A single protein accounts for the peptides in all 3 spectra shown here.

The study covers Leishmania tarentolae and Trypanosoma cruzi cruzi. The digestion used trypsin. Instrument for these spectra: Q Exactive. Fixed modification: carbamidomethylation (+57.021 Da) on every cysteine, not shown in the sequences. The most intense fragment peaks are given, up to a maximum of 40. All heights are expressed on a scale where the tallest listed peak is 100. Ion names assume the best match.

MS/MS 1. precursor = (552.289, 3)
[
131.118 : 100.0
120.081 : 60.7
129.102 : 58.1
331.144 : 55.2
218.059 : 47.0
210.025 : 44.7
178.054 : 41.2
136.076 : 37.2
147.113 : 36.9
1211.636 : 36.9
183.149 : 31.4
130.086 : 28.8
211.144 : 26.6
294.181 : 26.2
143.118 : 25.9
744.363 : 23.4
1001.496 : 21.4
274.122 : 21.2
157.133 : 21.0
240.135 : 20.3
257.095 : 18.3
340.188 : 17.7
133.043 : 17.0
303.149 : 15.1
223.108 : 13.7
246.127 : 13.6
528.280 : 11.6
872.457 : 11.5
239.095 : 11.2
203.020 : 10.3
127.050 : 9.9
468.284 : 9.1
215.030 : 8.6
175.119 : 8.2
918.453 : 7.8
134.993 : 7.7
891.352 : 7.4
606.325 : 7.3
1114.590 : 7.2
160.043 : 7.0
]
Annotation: F immonium at 120.081, y1-H2O at 129.102, y1-NH3 at 130.086, C(cam) immonium at 133.043, Y immonium at 136.076, y1 at 147.113, int(LP-CO) at 183.149, int(LP) at 211.144, int(CG) at 218.059, a2 at 246.127, b2 at 274.122, y2 at 294.181, a3 at 303.149, b3 at 331.144, int(PLE) at 340.188, int(PLEK) at 468.284, y4 at 528.280, y10++ at 606.325, y6 at 744.363, y7 at 872.457, y8 at 1001.496, y9 at 1114.590, y10 at 1211.636
Peptide matches: {"LCGLPLEKSEAYFK": "99%"}

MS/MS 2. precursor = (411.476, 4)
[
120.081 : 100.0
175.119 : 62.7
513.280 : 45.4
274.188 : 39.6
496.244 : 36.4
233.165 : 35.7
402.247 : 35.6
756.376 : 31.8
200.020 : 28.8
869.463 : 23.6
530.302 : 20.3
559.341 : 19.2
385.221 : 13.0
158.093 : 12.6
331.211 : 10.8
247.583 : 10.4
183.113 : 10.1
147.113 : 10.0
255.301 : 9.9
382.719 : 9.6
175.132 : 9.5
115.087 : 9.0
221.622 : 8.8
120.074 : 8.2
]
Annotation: F immonium at 120.081, y1-NH3 at 158.093, y1 at 175.119, a2 at 233.165, y2 at 274.188, y3-NH3 at 385.221, y3 at 402.247, y4-NH3 at 513.280, y4 at 530.302, b6 at 756.376, b7 at 869.463
Peptide matches: {"FISRHDLIMQQVR": "99%"}

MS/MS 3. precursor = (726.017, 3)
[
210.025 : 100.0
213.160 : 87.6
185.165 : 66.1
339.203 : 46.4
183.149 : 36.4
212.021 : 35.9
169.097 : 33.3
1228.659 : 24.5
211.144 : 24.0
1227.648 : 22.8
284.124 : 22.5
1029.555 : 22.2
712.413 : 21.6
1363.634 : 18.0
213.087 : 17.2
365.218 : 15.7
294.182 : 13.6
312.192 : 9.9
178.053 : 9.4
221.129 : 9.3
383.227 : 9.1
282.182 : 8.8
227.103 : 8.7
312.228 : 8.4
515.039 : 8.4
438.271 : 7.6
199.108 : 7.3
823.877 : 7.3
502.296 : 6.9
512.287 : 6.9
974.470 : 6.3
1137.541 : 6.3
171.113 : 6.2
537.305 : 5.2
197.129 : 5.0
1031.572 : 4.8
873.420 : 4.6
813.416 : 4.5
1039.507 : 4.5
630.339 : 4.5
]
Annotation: b2 at 169.097, b3 at 282.182, y3 at 365.218, b4 at 383.227, b5-H2O at 512.287, y6 at 630.339, b8 at 813.416, y15++ at 823.877, y8 at 873.420, y9 at 974.470, b10 at 1039.507, y10 at 1137.541, y12 at 1363.634
Peptide matches: {"APITFPDAPEYTNEAGHKAF": "99%"}

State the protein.
Mitochondrial RNA binding complex 1 subunit (LtaPh_2119400, A0A640KLW5, Leishmania tarentolae).

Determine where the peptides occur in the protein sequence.
LCGLPLEKSEAYFK (191-204), FISRHDLIMQQVR (269-281), APITFPDAPEYTNEAGHKAF (321-340).

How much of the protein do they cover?
47 of its 340 residues (14%).